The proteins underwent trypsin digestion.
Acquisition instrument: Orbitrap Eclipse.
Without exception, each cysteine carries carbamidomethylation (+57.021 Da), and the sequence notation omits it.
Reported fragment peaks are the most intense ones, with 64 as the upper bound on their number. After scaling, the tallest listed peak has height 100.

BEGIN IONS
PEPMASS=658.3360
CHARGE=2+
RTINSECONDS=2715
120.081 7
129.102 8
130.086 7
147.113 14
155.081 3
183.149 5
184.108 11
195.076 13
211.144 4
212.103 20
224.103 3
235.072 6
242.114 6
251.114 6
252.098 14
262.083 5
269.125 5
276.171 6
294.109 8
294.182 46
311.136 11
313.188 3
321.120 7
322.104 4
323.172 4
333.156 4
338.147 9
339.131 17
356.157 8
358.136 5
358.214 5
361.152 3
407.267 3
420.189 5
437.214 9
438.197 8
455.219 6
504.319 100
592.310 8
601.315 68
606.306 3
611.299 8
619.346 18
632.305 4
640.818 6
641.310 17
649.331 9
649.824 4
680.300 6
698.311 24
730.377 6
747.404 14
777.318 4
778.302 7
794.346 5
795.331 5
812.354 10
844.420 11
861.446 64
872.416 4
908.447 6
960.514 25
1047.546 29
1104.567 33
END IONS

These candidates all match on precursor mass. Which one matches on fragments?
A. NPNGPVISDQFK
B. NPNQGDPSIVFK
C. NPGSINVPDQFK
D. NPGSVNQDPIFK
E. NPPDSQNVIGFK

NPGSVNQDPIFK, candidate D. Match counts for b and y ions: 5 for A, 5 for B, 9 for C, 15 for D and 5 for E.

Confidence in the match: 99%
Ions assigned: imm. F at 120.08, y1-H2O at 129.10, y1-NH3 at 130.09, y1 at 147.11, int(PG) at 155.08, int(PI-CO) at 183.15, a2 at 184.11, b2-NH3 at 195.08, int(PI) at 211.14, b2 at 212.10, int(PGS-H2O) at 224.10, int(PGS) at 242.11, b3-H2O at 251.11, b3-NH3 at 252.10, b3 at 269.13, y2-H2O at 276.17, y2 at 294.18, b4-H2O at 338.15, b4-NH3 at 339.13, b4 at 356.16, int(NQD) at 358.14, int(PIF) at 358.21, y3 at 407.27, b5-H2O at 437.21, b5-NH3 at 438.20, y4 at 504.32, y11-H2O^2+ at 592.31, y11^2+ at 601.32, y5 at 619.35, precursor-H2O^2+ at 649.33, precursor-NH3^2+ at 649.82, b7-NH3 at 680.30, y6-NH3 at 730.38, y6 at 747.40, b8-H2O at 794.35, b8-NH3 at 795.33, b8 at 812.35, y7-NH3 at 844.42, y7 at 861.45, y8 at 960.51, y9 at 1047.55, y10 at 1104.57